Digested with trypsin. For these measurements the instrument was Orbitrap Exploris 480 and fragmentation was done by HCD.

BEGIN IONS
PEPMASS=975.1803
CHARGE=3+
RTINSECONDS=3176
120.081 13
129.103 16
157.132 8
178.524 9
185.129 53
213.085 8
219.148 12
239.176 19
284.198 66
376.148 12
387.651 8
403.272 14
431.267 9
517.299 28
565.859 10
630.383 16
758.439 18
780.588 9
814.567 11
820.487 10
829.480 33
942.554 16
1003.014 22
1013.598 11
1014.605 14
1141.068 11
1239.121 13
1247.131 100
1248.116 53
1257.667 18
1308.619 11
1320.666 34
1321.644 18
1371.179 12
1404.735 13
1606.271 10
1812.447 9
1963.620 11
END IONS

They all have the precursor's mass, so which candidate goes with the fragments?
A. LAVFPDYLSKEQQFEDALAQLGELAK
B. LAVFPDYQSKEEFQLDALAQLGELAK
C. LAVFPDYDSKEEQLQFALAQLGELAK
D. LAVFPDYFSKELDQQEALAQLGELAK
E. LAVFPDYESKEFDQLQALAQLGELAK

The answer is A, LAVFPDYLSKEQQFEDALAQLGELAK.

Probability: 99%
Fragment ions:
y5	517.299
y6	630.383
y7	758.439
y8	829.480
y9	942.554
y10	1013.598
y12	1257.667
y13	1404.735
y18 2+	1003.014
y22 2+	1247.131
y23 2+	1320.666
b2	185.129
b3	284.198
b4	431.267
y1-H2O	129.103
a2	157.132
a4	403.272
int. PD	213.085
int. PDY	376.148
immonium F	120.081